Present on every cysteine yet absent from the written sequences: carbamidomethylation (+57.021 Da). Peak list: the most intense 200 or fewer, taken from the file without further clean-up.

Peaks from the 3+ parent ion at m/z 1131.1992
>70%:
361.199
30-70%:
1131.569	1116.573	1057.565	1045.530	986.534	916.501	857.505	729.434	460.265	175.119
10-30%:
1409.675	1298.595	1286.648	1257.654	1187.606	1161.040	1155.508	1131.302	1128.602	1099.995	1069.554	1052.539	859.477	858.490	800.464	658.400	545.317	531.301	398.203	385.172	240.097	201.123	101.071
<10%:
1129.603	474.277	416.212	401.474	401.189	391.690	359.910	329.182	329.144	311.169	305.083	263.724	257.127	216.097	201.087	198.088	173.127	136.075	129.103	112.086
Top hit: SLQSIGCSEVHVDNMDYAEQAAEGAALAIWR - 90%
Mods: only the fixed ones
Molecular formula: C144H223N41O50S2
Calculated mass: 3390.5609 Da
Error: +4.4 ppm
Explained intensity: 47%
Organism: Drosophila melanogaster
Ions assigned: 101.071 [immonium Q]; 112.086 [immonium R-NH3]; 136.075 [immonium Y]; 173.127 [a2]; 175.119 [y1]; 198.088 [internal-QS-H2O]; 201.087 [internal-AE]; 201.123 [b2]; 216.097 [internal-QS]; 311.169 [b3-H2O]; 329.144 [internal-VDN]; 329.182 [b3]; 361.199 [y2]; 398.203 [b4-H2O]; 416.212 [b4]; 474.277 [y3]; 545.317 [y4]; 658.400 [y5]; 729.434 [y6]; 800.464 [y7]; 857.505 [y8]; 986.534 [y9]; 1057.565 [y10]; 1128.602 [y11]; 1129.603 [y11 M+1]

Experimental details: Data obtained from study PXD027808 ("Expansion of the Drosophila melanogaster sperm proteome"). Sample: Drosophila melanogaster. Digested with trypsin. The data come from Q Exactive.